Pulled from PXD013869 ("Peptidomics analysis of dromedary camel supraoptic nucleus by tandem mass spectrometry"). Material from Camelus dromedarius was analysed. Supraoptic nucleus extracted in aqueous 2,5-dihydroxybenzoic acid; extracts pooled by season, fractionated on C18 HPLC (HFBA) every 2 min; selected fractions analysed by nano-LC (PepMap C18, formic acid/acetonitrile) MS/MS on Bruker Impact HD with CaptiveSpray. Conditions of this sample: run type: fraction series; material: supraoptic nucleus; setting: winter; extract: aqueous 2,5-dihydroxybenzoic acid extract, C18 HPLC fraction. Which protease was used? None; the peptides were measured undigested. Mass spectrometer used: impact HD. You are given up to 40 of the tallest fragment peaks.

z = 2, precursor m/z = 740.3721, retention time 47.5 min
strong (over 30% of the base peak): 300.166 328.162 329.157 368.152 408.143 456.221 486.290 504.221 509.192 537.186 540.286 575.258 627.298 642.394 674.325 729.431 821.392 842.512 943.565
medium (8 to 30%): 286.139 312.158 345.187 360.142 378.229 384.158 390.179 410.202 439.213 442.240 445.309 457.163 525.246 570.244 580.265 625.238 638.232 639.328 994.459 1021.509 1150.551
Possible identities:
1. YDEETLSRPLSVA 99%
Molecular formula: C64H102N16O24
Error: +2.9 ppm
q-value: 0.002
Protein match: Sphingomyelin phosphodiesterase (Cadr_000015031, A0A5N4DP24)
Species: Camelus dromedarius
Order taken from the database: Y1-E3, P9-A13
Peak assignments: 360.142 is internal EET | 408.143 is b3 | 486.290 is y5 | 509.192 is a4 | 537.186 is b4 | 638.232 is b5 | 642.394 is y6 | 729.431 is y7 | 842.512 is y8 | 943.565 is y9 | 994.459 is b8